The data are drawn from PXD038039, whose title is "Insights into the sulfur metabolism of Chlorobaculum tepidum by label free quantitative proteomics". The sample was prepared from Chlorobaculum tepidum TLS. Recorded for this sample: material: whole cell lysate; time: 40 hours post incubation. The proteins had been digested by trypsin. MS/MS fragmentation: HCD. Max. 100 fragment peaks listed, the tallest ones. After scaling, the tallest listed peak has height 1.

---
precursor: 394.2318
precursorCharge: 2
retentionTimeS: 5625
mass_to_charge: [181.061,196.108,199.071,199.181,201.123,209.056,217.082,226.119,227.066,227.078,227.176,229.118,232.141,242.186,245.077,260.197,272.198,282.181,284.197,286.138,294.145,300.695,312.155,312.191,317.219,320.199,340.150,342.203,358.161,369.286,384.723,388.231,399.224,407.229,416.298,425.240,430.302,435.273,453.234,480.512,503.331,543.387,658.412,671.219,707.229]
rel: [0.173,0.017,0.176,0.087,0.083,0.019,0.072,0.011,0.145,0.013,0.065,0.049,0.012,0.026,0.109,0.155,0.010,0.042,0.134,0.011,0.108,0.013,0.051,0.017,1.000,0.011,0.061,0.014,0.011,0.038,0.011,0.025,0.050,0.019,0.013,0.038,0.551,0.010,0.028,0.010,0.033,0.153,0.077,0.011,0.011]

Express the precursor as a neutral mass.
786.449 Da, the result of (m/z minus 1.00728) times 2.

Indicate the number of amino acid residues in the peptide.
7 residues in total.

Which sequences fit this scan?
EDLLGIK, high, 99%

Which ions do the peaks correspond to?
260.20 y2; 317.22 y3; 430.30 y4; 543.39 y5; 272.20 y5²⁺; 658.41 y6; 245.08 b2; 358.16 b3; 242.19 y2-H2O; 227.07 b2-H2O; 340.15 b3-H2O; 453.23 b4-H2O; 217.08 a2; 199.18 int(LL-CO); 201.12 int(DL-CO); 227.18 int(LL); 229.12 int(DL); 284.20 int(LLG); 342.20 int(DLL); 399.22 int(DLLG)

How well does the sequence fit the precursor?
The theoretical value, m/z 394.2316, yields a relative error of +0.4 ppm.

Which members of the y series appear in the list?
y2, y3, y4, y5 and y6.

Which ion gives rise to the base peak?
m/z 317.219 is y3: the last 3 residues (GIK), charge 1+.

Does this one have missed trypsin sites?
None present.